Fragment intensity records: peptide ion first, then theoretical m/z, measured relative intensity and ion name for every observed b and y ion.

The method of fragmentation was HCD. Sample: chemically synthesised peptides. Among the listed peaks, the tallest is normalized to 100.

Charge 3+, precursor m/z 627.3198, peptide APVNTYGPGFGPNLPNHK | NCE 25
147.113 (10%) [y1] 169.097 (30%) [b2] 248.137 (4%) [y4++] 268.166 (17%) [b3]
284.172 (8%) [y2] 382.208 (14%) [b4] 410.227 (93%) [y7++] 438.738 (96%) [y8++]
483.256 (14%) [b5] 495.267 (94%) [y4] 512.272 (32%) [y9++] 589.309 (35%) [y11++]
608.352 (17%) [y5] 617.820 (54%) [y12++] 646.320 (13%) [b6] 699.352 (61%) [y13++]
703.341 (27%) [b7] 722.394 (18%) [y6] 749.875 (40%) [y14++] 806.897 (100%) [y15++]
819.447 (66%) [y7] 856.431 (63%) [y16++] 857.415 (71%) [b9] 867.423 (4%) [b17++]
876.469 (75%) [y8] 904.958 (10%) [y17++] 1004.484 (23%) [b10] 1023.537 (8%) [y9]
1061.505 (26%) [b11] 1080.558 (10%) [y10] 1177.611 (7%) [y11] 1234.633 (7%) [y12]
1272.601 (9%) [b13]

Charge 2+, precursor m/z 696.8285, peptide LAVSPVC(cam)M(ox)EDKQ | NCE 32
147.076 (17%) [y1] 185.128 (100%) [b2] 275.171 (10%) [y2] 284.197 (29%) [b3]
371.229 (20%) [b4] 390.198 (6%) [y3] 413.657 (2%) [y6++] 463.191 (1%) [y7++]
468.282 (3%) [b5] 511.718 (72%) [y8++] 519.241 (4%) [y4] 555.234 (25%) [y9++]
567.350 (2%) [b6] 604.768 (3%) [y10++] 640.286 (1%) [y11++] 666.276 (9%) [y5]
826.307 (29%) [y6] 925.375 (11%) [y7] 1022.428 (92%) [y8] 1109.460 (61%) [y9]
1118.486 (1%) [b10] 1208.529 (15%) [y10] 1279.566 (5%) [y11]

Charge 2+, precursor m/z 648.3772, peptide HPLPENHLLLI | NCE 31
235.119 (21%) [b2] 245.186 (5%) [y2] 344.674 (5%) [b6++] 413.204 (100%) [b7++]
469.746 (85%) [b8++] 526.288 (36%) [b9++] 582.830 (6%) [b10++] 688.341 (29%) [b6]
825.400 (25%) [b7] 938.484 (5%) [b8] 948.551 (10%) [y8]

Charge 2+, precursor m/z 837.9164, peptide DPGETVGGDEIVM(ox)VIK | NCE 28
147.113 (12%) [y1] 213.087 (23%) [b2] 260.197 (12%) [y2] 270.108 (29%) [b3]
359.265 (8%) [y3] 399.151 (57%) [b4] 500.199 (43%) [b5] 506.301 (19%) [y4]
588.321 (3%) [y11++] 599.267 (45%) [b6] 605.369 (13%) [y5] 638.844 (2%) [y12++]
656.289 (13%) [b7] 703.366 (2%) [y13++] 713.310 (3%) [b8] 718.453 (5%) [y6]
731.877 (1%) [y14++] 780.403 (18%) [y15++] 828.337 (3%) [b9] 847.496 (9%) [y7]
957.380 (4%) [b10] 962.523 (6%) [y8] 1019.544 (24%) [y9] 1070.464 (6%) [b11]
1076.566 (100%) [y10] 1169.532 (4%) [b12] 1175.634 (30%) [y11] 1276.682 (34%) [y12]
1316.568 (1%) [b13] 1405.724 (2%) [y13] 1415.636 (1%) [b14] 1462.746 (3%) [y14]